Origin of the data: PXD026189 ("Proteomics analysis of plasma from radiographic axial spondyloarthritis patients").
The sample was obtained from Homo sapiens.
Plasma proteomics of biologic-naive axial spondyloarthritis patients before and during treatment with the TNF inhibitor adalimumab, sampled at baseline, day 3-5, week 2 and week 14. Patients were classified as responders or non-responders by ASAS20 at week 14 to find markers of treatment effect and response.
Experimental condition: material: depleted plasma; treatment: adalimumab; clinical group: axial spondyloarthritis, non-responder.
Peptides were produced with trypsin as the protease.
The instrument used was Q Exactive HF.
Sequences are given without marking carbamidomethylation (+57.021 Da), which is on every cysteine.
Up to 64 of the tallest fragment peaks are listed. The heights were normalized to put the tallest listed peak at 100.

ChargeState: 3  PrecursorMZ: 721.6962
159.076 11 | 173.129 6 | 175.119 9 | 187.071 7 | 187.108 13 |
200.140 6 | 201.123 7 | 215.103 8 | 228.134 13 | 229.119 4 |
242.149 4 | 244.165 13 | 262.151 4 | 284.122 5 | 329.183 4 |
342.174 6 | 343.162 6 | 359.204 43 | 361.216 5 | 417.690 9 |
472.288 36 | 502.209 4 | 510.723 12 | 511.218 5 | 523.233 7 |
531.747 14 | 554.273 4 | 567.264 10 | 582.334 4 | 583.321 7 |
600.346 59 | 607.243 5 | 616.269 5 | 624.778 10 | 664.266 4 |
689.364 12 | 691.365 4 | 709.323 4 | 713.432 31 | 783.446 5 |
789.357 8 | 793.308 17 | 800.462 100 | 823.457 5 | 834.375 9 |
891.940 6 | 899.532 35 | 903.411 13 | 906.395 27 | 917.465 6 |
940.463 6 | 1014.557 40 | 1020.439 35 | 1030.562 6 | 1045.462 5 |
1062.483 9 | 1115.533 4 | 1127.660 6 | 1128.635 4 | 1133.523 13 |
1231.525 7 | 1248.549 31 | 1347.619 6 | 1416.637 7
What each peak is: none
Top hit: unidentified